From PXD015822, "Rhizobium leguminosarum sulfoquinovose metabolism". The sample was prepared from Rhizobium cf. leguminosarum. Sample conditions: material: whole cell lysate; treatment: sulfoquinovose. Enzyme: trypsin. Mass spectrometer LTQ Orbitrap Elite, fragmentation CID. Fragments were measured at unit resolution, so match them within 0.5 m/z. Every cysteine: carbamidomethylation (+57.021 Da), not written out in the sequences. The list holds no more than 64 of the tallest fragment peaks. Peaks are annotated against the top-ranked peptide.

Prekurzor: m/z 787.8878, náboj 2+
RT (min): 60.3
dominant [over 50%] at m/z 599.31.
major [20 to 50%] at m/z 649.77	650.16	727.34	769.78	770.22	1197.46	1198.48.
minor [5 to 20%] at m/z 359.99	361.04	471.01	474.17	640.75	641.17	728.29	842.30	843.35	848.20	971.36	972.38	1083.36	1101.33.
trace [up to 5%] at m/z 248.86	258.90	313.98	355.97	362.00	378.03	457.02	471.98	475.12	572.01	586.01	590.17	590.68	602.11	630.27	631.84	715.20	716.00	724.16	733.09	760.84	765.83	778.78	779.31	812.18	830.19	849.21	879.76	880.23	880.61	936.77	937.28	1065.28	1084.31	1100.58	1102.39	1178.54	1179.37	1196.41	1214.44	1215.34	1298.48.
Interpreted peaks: 248.86 = a(2) | 258.90 = b(2)-H2O | 359.99 = b(3)-H2O | 361.04 = y(3) | 362.00 = y(3) iso1 | 378.03 = b(3) | 474.17 = y(4) | 475.12 = b(4) | 586.01 = b(5)-H2O | 590.17 = y(11)-H2O++ | 599.31 = y(11)++ | 630.27 = y(6) | 640.75 = y(12)-H2O++ | 649.77 = y(12)++ | 715.20 = b(6)-H2O | 716.00 = b(6)-H2O iso1 | 727.34 = y(7) | 728.29 = y(7) iso1 | 733.09 = b(6) | 778.78 = precursor-H2O++ | 830.19 = b(7)-H2O | 842.30 = y(8) | 843.35 = y(8) iso1 | 848.20 = b(7) | 849.21 = b(7) iso1 | 971.36 = y(9) | 972.38 = y(9) iso1 | 1100.58 = y(10) | 1101.33 = b(10) | 1102.39 = b(10) iso1 | 1196.41 = b(11)-H2O | 1197.46 = y(11) | 1198.48 = y(11) iso1 | 1214.44 = b(11) | 1215.34 = b(11) iso1 | 1298.48 = y(12)
Proposed peptides:
  EFTPEEDPGVISVR (0.99)
Mods: none; Elemental formula: C69H107N17O25; Mass error: -0.9 ppm; Intensity explained: 74%; Bond coverage: 9 of 13; Observed mass: 1573.761 Da